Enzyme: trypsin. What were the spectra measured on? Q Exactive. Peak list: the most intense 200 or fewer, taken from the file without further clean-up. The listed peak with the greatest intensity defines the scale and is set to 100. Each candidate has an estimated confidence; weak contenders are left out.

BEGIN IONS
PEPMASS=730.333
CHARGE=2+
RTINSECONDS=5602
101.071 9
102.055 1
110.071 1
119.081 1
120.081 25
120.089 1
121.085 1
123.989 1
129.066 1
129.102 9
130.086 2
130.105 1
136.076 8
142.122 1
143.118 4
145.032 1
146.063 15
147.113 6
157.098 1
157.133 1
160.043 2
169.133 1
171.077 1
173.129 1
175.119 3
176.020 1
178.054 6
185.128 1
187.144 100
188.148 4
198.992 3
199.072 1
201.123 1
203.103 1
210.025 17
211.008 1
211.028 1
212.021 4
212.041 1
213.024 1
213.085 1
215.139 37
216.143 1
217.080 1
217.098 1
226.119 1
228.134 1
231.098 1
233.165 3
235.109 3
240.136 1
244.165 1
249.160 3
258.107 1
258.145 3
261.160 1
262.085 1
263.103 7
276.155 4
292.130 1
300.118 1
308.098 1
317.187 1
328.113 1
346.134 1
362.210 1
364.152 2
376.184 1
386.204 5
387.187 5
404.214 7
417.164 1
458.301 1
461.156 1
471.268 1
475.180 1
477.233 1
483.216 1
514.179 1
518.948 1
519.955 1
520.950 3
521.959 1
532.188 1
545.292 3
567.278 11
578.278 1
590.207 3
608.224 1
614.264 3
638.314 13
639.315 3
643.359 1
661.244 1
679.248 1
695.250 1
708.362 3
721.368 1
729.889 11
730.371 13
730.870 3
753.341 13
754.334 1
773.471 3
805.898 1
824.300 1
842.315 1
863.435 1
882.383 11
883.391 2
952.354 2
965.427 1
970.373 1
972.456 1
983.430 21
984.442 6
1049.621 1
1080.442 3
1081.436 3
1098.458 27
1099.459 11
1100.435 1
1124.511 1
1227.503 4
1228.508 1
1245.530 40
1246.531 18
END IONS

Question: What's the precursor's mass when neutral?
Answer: 1458.651 Da [(m/z − 1.00728) × 2].

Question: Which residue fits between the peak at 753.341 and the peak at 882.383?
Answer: The spacing comes out at 129.042. That corresponds to glutamate (E), residue mass 129.043.

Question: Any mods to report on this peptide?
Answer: No modification to report.

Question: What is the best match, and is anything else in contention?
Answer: TLFDTEDAYQEK
Posterior probability: 99%
Other candidates: none close

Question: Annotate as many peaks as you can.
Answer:
101.071: Imm-Q
102.055: Imm-E
120.081: Imm-F
121.085: Imm-F iso1
129.102: y1-H2O
130.086: y1-NH3
130.105: y1-H2O iso1
136.076: Imm-Y
147.113: y1
187.144: a2
188.148: a2 iso1
199.072: internal DT-H2O
203.103: internal TE-CO
213.085: internal TE-H2O
215.139: b2
216.143: b2 iso1
217.080: internal DT
231.098: internal TE
233.165: internal LF-CO
235.109: internal AY
258.107: internal QE
258.145: y2-H2O
261.160: internal LF
263.103: internal FD
276.155: y2
292.130: internal YQ
362.210: b3
364.152: internal FDT
376.184: internal LFD
386.204: y3-H2O
387.187: y3-NH3
404.214: y3
417.164: internal TEDA
477.233: b4
483.216: y8-H2O^2+
567.278: y4
578.278: b5
614.264: y10-H2O^2+
638.314: y5
639.315: y5 iso1
753.341: y6
882.383: y7
883.391: y7 iso1
965.427: y8-H2O
983.430: y8
984.442: y8 iso1
1080.442: y9-H2O
1098.458: y9
1099.459: y9 iso1
1245.530: y10
1246.531: y10 iso1

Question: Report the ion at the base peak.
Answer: m/z 187.144 = a2; the first 2 residues (TL), charge 1+, minus CO.

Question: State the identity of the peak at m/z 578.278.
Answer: What appears at m/z 578.278 is b5, namely the first 5 residues (TLFDT), charge 1+.